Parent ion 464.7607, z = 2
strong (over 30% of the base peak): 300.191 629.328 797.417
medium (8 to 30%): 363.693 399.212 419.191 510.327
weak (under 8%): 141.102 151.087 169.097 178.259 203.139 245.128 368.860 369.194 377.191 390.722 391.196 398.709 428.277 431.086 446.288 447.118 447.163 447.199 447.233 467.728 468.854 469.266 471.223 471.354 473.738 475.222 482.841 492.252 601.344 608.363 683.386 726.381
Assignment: SPAYPIPAL
Conf.: very high
Formula: C45H69N9O12
Monoisotopic mass: 927.5066 Da
Mass error: +0.3 ppm
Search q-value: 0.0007
Organism: Homo sapiens
Precursor neutral mass: 927.507 Da
Order not shown by the fragments: S1-Y4, P5-I6
Ions assigned: int. PA-CO 141.102, int. PA 169.097, y2+ 203.139, y3+ 300.191, a4+ 391.196, b4+ 419.191, y5+ 510.327, b6+ 629.328, b7+ 726.381, b8+ 797.417

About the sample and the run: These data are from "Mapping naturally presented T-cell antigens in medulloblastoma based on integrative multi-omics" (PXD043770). Sample source (organism): Homo sapiens. Sample details: material: brain tumor tissue; clinical group: medulloblastoma; extract: HLA class I immunoprecipitation (W6/32). Enzyme field: none; sample not digested. MS2 spectra: CID, acquired on Orbitrap Fusion Lumos.